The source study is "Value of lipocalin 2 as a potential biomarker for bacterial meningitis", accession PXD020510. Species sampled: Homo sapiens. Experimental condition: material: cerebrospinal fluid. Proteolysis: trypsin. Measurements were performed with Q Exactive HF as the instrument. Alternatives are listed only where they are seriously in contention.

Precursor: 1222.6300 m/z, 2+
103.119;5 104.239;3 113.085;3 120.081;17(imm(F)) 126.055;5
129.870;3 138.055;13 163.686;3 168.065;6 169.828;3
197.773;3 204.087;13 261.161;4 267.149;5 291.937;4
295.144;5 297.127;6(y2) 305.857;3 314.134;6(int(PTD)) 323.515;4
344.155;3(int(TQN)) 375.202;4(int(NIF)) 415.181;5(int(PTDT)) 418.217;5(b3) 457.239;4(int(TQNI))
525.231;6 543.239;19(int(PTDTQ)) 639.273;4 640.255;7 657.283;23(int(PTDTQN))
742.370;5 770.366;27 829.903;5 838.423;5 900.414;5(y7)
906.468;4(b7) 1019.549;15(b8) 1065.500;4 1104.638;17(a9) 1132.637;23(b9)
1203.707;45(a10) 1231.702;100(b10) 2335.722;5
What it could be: {"FNRPFLMIIVPTDTQNIFFM": "probable"}
Calculated monoisotopic mass: 2443.2432 Da
Matched intensity: 66%
Protein match: Alpha-1-antichymotrypsin (SERPINA3, P01011)
Neutral mass: 2443.245 Da
Cleavage: one end was not made by the enzyme